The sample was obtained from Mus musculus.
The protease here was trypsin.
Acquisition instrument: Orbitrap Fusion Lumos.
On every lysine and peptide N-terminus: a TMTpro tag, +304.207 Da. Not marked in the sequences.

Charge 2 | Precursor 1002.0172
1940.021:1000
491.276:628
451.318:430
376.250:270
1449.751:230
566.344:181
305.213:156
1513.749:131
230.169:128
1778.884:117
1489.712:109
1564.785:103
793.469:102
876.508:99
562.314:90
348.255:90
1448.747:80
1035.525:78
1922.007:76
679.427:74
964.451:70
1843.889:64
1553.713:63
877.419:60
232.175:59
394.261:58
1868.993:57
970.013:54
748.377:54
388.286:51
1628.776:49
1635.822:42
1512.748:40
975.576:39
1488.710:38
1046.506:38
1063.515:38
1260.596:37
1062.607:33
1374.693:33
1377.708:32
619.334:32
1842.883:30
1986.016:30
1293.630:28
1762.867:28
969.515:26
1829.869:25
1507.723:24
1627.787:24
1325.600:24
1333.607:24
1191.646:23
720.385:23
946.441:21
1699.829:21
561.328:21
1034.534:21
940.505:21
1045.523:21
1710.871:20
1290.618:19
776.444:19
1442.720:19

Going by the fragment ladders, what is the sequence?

With m/z 1002.0172 and charge 2+, the precursor has a neutral mass of 2002.020 Da.

y ladder, starting at 19.018 for water plus a proton, read from the C-terminus:
y1 451.318: +432.300 = K(+304.21)
y2 566.344: +115.026 = D
y3 679.427: +113.083 = L/I
y4 793.469: +114.042 = N
y5 940.505: +147.036 = M(+15.99)
y ion 1512.748: +572.243 = residues not identified by this step
From the final y ion to the full peptide (MH+): 490.28 = possibly W, or A + D, or E + G, after taking off the terminal +304.21

Here is the b series, read from the N-terminus and starting from a proton (1.007):
b1 376.250: +375.243 = A with the terminal +304.21
b2 491.276: +115.026 = tentatively D
b3 562.314: +71.038 = A
b4 619.334: +57.020 = G
b5 748.377: +129.043 = E
b6 877.419: +129.042 = E
b7 964.451: +87.032 = S
b8 1063.515: +99.064 = V

Partial sequence: A[115.026]AGEESVM[+15.9949]NLDK. I and L are not distinguished.

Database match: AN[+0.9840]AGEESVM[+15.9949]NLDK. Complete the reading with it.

- N[+0.9840]: calculated 115.027, observed 115.026
Total: 2002.017 Da calculated, 2002.020 Da from the precursor.

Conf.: 0.99
Annotation: b2 (491.276); y1 (451.318); b1 (376.250); y2 (566.344); tag ion (305.213); y4 (793.469); y5-CH4SO (876.508); b3 (562.314); a1 (348.255); y11-CH4SO (1448.747); a8 (1035.525); y3 (679.427); b7 (964.451); b6 (877.419); precursor-CH4SO²⁺ (970.013); b5 (748.377); y11 (1512.748); y6-CH4SO (975.576); b12-CH4SO (1488.710); b8 (1063.515); b10-CH4SO (1260.596); y7-CH4SO (1062.607); y10-CH4SO (1377.708); b4 (619.334); y8-CH4SO (1191.646); a5 (720.385); b7-H2O (946.441); y5 (940.505); y4-NH3 (776.444)